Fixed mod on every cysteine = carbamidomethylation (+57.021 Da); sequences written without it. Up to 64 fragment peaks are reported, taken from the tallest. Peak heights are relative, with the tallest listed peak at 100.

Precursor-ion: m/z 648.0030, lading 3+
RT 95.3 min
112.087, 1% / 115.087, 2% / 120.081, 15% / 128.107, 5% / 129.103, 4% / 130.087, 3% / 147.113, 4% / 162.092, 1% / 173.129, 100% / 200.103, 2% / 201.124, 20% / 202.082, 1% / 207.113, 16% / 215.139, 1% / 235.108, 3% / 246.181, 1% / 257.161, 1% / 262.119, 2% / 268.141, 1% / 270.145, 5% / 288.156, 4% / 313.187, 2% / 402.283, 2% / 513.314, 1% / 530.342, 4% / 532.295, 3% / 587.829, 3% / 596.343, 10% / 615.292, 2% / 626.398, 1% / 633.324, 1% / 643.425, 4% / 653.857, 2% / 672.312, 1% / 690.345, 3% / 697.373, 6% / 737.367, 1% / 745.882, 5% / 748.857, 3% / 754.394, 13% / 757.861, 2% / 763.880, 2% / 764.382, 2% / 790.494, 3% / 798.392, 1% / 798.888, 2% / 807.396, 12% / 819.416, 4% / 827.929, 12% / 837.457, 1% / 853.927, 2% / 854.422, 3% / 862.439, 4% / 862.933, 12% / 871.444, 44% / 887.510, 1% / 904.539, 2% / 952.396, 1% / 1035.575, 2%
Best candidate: SLSFNSDRMNFLQRVK, 99%
Chemical formula: C84H136N26O25S
Intensity explained: 85%
Cleavages seen: 14 of 15
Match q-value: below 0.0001
Neutral mass: 1940.987 Da
Stretches of unproven order: S1-L2
What each peak is:
a(2) 173.129
y(14)^2 871.444
b(2) 201.124
internal-SF-CO 207.113
imm. F 120.081
y(12)^2 754.394
y(14)-NH3^2 862.933
y(13)^2 827.929
y(9)^2 596.343
y(11)^2 697.373
y(12)-NH3^2 745.882
b(3)-H2O 270.145
y(4) 530.342
b(3) 288.156
y(1)-H2O 129.103
y(1) 147.113
y(14)-H2O^2 862.439
y(5) 643.425
y(13)-NH3^2 819.416
y(1)-NH3 130.087
internal-SF 235.108
y(6) 790.494
y(9)-NH3^2 587.829
y(7) 904.539
y(8) 1035.575
y(10)^2 653.857
internal-FN 262.119
y(3) 402.283
internal-NS 202.082
y(2) 246.181
y(7)-NH3 887.510
imm. R-NH3 112.087
y(4)-NH3 513.314
y(4)-NH3^2 257.161
y(5)-NH3 626.398

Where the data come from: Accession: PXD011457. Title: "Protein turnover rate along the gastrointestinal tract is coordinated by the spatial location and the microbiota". The sample derives from Mus musculus. Experimental condition: fraction: SAX fraction pH 11. For digestion, trypsin was used. Fragment ions were generated by HCD.